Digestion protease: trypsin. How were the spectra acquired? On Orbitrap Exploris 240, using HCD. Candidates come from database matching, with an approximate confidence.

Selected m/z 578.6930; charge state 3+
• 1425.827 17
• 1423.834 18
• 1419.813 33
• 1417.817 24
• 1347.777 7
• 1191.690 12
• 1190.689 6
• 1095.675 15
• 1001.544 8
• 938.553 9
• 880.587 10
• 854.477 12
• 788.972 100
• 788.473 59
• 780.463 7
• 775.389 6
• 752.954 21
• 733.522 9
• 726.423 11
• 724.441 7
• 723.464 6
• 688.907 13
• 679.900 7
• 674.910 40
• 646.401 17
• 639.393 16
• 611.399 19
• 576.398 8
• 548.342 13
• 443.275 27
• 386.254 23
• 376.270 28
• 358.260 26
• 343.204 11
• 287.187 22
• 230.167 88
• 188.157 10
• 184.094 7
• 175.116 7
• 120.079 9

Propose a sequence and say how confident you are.
[+229.1629]-GVGPVSQFK[+229.1629]K[+229.1629] 99%

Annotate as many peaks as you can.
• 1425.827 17 ?
• 1423.834 18 ?
• 1419.813 33 ?
• 1417.817 24 ?
• 1347.777 7 ?
• 1191.690 12 ?
• 1190.689 6 ?
• 1095.675 15 y5
• 1001.544 8 b8
• 938.553 9 ?
• 880.587 10 y3
• 854.477 12 b7
• 788.972 100 ?
• 788.473 59 ?
• 780.463 7 ?
• 775.389 6 ?
• 752.954 21 ?
• 733.522 9 y2
• 726.423 11 b6
• 724.441 7 y9++
• 723.464 6 ?
• 688.907 13 ?
• 679.900 7 b9++
• 674.910 40 y8++
• 646.401 17 y7++
• 639.393 16 b5
• 611.399 19 a5
• 576.398 8 ?
• 548.342 13 y5++
• 443.275 27 b3
• 386.254 23 b2
• 376.270 28 y1
• 358.260 26 a2
• 343.204 11 ?
• 287.187 22 b1
• 230.167 88 whole tag
• 188.157 10 ?
• 184.094 7 ?
• 175.116 7 ?
• 120.079 9 imm(F)

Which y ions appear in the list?
y1, y2, y3, y5, y7, y8 and y9.